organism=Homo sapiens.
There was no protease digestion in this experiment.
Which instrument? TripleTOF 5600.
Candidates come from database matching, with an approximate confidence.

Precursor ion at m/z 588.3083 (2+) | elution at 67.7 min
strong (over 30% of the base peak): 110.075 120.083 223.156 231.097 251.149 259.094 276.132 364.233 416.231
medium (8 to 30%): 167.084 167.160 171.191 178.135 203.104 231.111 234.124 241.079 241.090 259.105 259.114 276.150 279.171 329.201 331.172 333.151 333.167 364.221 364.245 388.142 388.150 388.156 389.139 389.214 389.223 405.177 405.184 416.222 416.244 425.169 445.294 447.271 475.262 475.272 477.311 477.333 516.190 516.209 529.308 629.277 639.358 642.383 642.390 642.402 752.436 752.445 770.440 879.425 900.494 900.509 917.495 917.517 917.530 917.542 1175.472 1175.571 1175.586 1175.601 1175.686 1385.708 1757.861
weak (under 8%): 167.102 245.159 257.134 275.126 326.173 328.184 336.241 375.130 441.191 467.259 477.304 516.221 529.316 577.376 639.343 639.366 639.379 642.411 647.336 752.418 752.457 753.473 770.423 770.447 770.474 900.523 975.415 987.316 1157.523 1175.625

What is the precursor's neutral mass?
By the relation M = (m/z − 1.00728) × 2, M is 1174.602 Da.

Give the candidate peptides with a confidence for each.
EEFQLLHIF
Assignment confidence: 99%

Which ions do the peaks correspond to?
120.083,Imm-F
231.097,a2+
259.094,b2+
279.171,y2+
364.233,LLH internal
388.150,b3-H2O+
389.223,FQL internal
405.177,EFQ internal
416.231,y3+
516.209,b4-H2O+
529.316,y4+
642.402,y5+
900.494,y7-NH3+
917.530,y7+

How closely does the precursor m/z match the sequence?
The error is -0.2 ppm, given a calculated m/z of 588.3084.

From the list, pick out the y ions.
y2, y3, y4, y5 and y7.